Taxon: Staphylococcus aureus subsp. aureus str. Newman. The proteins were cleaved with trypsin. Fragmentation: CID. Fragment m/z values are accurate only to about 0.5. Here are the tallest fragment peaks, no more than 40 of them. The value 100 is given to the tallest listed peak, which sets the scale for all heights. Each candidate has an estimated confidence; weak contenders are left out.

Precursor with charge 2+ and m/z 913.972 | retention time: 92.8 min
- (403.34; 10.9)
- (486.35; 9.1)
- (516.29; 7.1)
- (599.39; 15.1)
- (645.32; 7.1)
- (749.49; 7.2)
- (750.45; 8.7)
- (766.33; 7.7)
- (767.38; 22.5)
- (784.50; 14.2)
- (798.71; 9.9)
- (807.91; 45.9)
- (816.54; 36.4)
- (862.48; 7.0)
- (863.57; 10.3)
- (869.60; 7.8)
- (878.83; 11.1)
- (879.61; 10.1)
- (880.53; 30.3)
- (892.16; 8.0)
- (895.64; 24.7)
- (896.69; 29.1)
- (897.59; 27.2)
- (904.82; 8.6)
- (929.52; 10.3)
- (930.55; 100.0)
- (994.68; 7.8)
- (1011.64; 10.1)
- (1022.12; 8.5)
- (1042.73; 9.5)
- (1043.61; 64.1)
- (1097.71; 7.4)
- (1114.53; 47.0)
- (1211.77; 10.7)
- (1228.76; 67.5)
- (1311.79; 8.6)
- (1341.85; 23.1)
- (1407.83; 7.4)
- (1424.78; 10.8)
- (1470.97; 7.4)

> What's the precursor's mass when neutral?
In daltons, 1825.929, from (m/z − 1.00728) × 2.

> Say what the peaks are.
403.34 is y3, 516.29 is y4, 645.32 is y5, 816.54 is y7, 930.55 is y8, 1043.61 is y9, 1114.53 is y10, 1228.76 is y11, 1341.85 is y12, 1470.97 is y13, 486.35 is b4, 599.39 is b5, 784.50 is b7, 897.59 is b8, 1011.64 is b9, 1311.79 is b12, 1424.78 is b13, 1097.71 is y10-NH3, 1211.77 is y11-NH3, 766.33 is b7-H2O, 767.38 is b7-NH3, 880.53 is b8-NH3, 994.68 is b9-NH3, 1407.83 is b13-NH3, 869.60 is a8, 904.82 is p-H2O 2+

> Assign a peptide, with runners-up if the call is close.
1) LNEEINAINGNEITFK(+8) (near certain, 99%)

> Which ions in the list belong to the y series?
y3, y4, y5, y7, y8, y9, y10, y11, y12 and y13.

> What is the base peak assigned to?
Assignment for m/z 930.55: y8, i.e. the last 8 residues (NGNEITFK), charge 1+.

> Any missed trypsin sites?
None were missed.